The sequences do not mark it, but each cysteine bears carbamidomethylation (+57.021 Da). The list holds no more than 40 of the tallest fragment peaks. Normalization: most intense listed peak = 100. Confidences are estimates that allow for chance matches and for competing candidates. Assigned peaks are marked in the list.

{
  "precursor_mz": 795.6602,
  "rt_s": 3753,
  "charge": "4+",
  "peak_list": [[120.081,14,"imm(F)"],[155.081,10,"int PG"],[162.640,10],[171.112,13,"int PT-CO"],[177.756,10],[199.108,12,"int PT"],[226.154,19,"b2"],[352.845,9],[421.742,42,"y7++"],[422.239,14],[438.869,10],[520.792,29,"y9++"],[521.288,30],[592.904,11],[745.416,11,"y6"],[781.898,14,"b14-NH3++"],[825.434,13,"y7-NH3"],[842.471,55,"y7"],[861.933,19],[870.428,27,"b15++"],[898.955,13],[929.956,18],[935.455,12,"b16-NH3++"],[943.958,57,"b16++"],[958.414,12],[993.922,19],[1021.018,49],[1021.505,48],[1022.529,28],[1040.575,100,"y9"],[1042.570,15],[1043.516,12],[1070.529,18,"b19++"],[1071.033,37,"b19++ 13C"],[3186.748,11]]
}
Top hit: KPVTQEALMEHLTTCFPGVPTPSQEILR (fairly confident, 90%)
Mods: only the fixed ones
Explained intensity: 59%
Bonds covered: 6 of 27
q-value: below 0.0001

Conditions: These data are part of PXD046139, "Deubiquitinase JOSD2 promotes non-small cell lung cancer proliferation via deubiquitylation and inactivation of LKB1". This one is from Homo sapiens. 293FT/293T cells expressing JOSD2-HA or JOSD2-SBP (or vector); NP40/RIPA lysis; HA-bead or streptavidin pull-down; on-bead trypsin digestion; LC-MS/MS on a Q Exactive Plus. Conditions of this sample: material: cell lysate affinity pull-down. The peptides result from digestion with trypsin. Fragmentation by HCD; spectra measured on Q Exactive Plus.